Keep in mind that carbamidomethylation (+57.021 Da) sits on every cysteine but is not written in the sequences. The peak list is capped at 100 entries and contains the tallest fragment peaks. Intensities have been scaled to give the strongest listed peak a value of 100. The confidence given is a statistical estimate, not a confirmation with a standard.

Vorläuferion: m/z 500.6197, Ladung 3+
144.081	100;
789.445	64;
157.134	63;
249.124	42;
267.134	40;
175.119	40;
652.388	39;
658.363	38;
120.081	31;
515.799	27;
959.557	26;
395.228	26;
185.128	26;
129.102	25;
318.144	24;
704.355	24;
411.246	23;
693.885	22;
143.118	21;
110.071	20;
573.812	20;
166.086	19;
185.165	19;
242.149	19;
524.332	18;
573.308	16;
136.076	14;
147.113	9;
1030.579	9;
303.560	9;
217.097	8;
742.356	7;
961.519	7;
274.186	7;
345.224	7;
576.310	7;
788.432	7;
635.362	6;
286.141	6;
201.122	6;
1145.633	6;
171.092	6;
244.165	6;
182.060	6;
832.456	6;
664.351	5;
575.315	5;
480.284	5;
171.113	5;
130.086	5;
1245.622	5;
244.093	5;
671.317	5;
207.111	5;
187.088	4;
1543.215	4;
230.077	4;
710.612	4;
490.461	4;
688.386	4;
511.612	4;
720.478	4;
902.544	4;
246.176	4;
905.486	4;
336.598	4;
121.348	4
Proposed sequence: LAGLDAGLHQLHVR
Confidence: 99%
Alternatives: none in contention
Modifications: none; Calculated mass: 1498.8368 Da; Mass error: +0.3 ppm; Bonds covered: 13 of 13; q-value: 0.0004; From protein: C-type lectin domain family 11 member A (CLEC11A, Q9Y240); Position in protein: 115-128; Organism: Homo sapiens; Neutral mass: 1498.837 Da; Order not shown by the fragments: none
What each peak is: 110.071 [immonium H]; 143.118 [int GL-CO]; 157.134 [a2]; 171.113 [int GL]; 175.119 [y1]; 185.128 [b2]; 242.149 [b3]; 244.093 [int DAG]; 274.186 [y2]; 286.141 [int GLD]; 395.228 [y6++]; 411.246 [y3]; 480.284 [y8++]; 515.799 [y9++]; 524.332 [y4]; 573.308 [y10++]; 573.812 [y10++ iso1]; 635.362 [y5-NH3]; 652.388 [y5]; 658.363 [y12++]; 693.885 [y13++]; 789.445 [y6]; 902.544 [y7]; 959.557 [y8]; 1030.579 [y9]; 1145.633 [y10]

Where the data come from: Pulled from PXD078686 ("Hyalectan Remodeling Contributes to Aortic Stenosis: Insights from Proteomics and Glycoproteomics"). The sample under study is from Homo sapiens. The sample: material: aortic valve leaflet; extract: 4 M guanidine hydrochloride extract (core matrisome), deglycosylated. The proteins underwent trypsin digestion. Setup: Q Exactive HF, HCD.